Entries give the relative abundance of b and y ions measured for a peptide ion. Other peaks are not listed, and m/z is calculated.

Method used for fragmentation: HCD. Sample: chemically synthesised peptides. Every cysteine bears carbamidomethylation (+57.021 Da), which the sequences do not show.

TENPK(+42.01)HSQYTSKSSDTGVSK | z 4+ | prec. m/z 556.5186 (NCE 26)
-----
147.11; 1 y1
231.10; 29 b2
234.14; 3 y2
345.14; 3 b3
482.73; 1 b8(2+)
491.28; 5 y5
498.25; 1 y10(2+)
537.93; 3 y15(3+)
548.78; 1 y11(2+)
594.63; 5 y16(3+)
626.98; 61 y17(3+)
630.31; 4 y12(2+)
664.99; 100 y18(3+)
693.34; 2 y7
708.01; 9 y19(3+)
737.85; 5 y14(2+)
780.37; 6 y8
806.38; 8 y15(2+)
891.44; 1 y16(2+)
995.50; 1 y10
-----

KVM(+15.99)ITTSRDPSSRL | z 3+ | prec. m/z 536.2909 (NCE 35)
-----
132.10; 3 y1
228.17; 9 b2
280.16; 4 y5(2+)
288.20; 2 y2
375.21; 2 b3
415.73; 2 y7(2+)
459.24; 3 y8(2+)
462.27; 3 y4
467.26; 2 b8(2+)
509.77; 9 y9(2+)
524.78; 24 b9(2+)
559.32; 100 y5
560.29; 44 y10(2+)
616.83; 39 y11(2+)
674.35; 13 y6
690.35; 73 y12(2+)
739.89; 42 y13(2+)
-----

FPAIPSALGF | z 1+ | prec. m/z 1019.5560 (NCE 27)
-----
245.13; 4 b2
316.17; 21 b3
336.19; 2 y3
407.23; 2 y4
429.25; 21 b4
526.30; 1 b5
591.31; 100 y6
613.33; 3 b6
684.37; 14 b7
704.40; 7 y7
797.46; 12 b8
854.48; 4 b9
872.49; 3 y9
-----

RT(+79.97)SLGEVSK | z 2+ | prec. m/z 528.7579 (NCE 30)
-----
147.11; 61 y1
234.14; 100 y2
333.21; 35 y3
338.12; 28 b2
412.19; 5 b7(2+)
455.71; 7 b8(2+)
462.26; 9 y4
519.28; 13 y5
538.24; 8 b4
595.26; 13 b5
632.36; 8 y6
719.39; 24 y7
724.30; 72 b6
823.37; 54 b7
910.40; 18 b8
-----

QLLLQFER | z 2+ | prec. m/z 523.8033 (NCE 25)
-----
175.12; 10 y1
242.15; 35 b2
290.15; 3 y4(2+)
304.16; 11 y2
346.69; 15 y5(2+)
355.23; 23 b3
403.23; 15 y6(2+)
451.23; 59 y3
459.77; 1 y7(2+)
468.32; 5 b4
579.29; 100 y4
692.37; 73 y5
805.46; 77 y6
918.54; 6 y7
-----

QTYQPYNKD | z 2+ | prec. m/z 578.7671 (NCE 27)
-----
134.04; 1 y1
230.11; 100 b2
262.14; 10 y2
376.18; 10 y3
393.18; 20 b3
464.21; 2 y7(2+)
512.25; 2 b8(2+)
521.24; 13 b4
539.25; 5 y4
618.29; 3 b5
636.30; 92 y5
764.36; 8 y6
781.35; 2 b6
895.39; 2 b7
927.42; 57 y7
-----

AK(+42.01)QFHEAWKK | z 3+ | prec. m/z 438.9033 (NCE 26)
-----
147.11; 26 y1
242.15; 41 b2
275.21; 10 y2
327.67; 10 b5(2+)
370.21; 9 b3
392.19; 7 b6(2+)
399.72; 20 y6(2+)
427.71; 2 b7(2+)
461.29; 7 y3
473.25; 31 y7(2+)
517.28; 4 b4
520.75; 2 b8(2+)
532.32; 17 y4
537.28; 58 y8(2+)
622.33; 100 y9(2+)
654.34; 2 b5
661.37; 23 y5
783.38; 8 b6
798.43; 12 y6
854.42; 9 b7
945.49; 8 y7
1040.49; 7 b8
-----

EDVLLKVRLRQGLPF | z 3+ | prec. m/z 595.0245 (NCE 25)
-----
166.09; 4 y1
245.08; 40 b2
263.14; 59 y2
344.15; 24 b3
457.23; 7 b4
477.29; 1 b8(2+)
493.80; 3 y8(2+)
543.33; 12 y9(2+)
570.31; 2 b5
607.38; 55 y10(2+)
611.89; 1 b10(2+)
663.92; 82 y11(2+)
720.46; 100 y12(2+)
760.97; 46 b13(2+)
770.00; 60 y13(2+)
809.49; 1 b14(2+)
827.51; 15 y14(2+)
-----

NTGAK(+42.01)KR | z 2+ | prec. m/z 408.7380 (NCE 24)
-----
175.12; 8 y1
216.10; 32 b2
273.12; 4 b3
301.19; 37 y5(2+)
303.21; 6 y2
344.16; 2 b4
351.72; 71 y6(2+)
473.32; 10 y3
544.36; 12 y4
601.38; 100 y5
702.43; 9 y6
-----

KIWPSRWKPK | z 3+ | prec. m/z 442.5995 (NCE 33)
-----
147.11; 22 y1
242.19; 6 b2
244.17; 63 y2
372.26; 1 y3
401.24; 1 y6(2+)
428.27; 3 b3
449.77; 61 y7(2+)
541.82; 1 b8(2+)
542.81; 64 y8(2+)
590.34; 7 b9(2+)
599.35; 18 y9(2+)
801.47; 7 y6
898.53; 100 y7
954.53; 19 b7
1084.61; 3 y8
-----

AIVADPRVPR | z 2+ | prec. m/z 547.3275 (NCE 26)
-----
175.12; 3 y1
185.13; 2 b2
272.17; 1 y2
284.20; 2 b3
312.70; 100 y5(2+)
455.27; 1 y8(2+)
470.26; 3 b5
624.39; 7 y5
-----

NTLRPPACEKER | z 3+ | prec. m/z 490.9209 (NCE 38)
-----
175.12; 90 y1
216.10; 15 b2
243.15; 3 b4(2+)
291.67; 7 b5(2+)
304.16; 21 y2
361.17; 12 y5(2+)
396.69; 4 y6(2+)
432.26; 38 y3
445.21; 18 y7(2+)
493.74; 56 y8(2+)
561.30; 47 y4
571.79; 49 y9(2+)
628.33; 100 y10(2+)
678.86; 69 y11(2+)
721.33; 49 y5
792.37; 21 y6
889.42; 20 y7
986.47; 51 y8
-----

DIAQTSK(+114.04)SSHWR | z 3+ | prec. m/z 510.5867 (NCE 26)
-----
175.12; 2 y1
229.12; 17 b2
300.16; 4 b3
361.20; 3 y2
457.73; 2 y6(2+)
498.26; 1 y3
501.25; 7 y7(2+)
551.77; 24 y8(2+)
585.29; 2 y4
615.80; 14 y9(2+)
616.29; 8 b6
651.32; 100 y10(2+)
672.32; 4 y5
914.46; 1 y6
1001.49; 2 y7
1102.54; 2 y8
-----

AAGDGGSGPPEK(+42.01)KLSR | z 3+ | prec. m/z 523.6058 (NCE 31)
-----
143.08; 28 b2
175.12; 3 y1
200.10; 6 b3
262.15; 4 y2
315.13; 5 b4
337.22; 2 y5(2+)
375.24; 6 y3
450.27; 5 y7(2+)
498.80; 44 y8(2+)
503.33; 5 y4
527.31; 33 y9(2+)
570.82; 20 y10(2+)
599.33; 18 y11(2+)
627.84; 62 y12(2+)
673.44; 6 y5
685.36; 23 y13(2+)
713.87; 100 y14(2+)
749.39; 15 y15(2+)
802.48; 3 y6
899.53; 17 y7
996.58; 13 y8
1053.61; 6 y9
1140.64; 2 y10
-----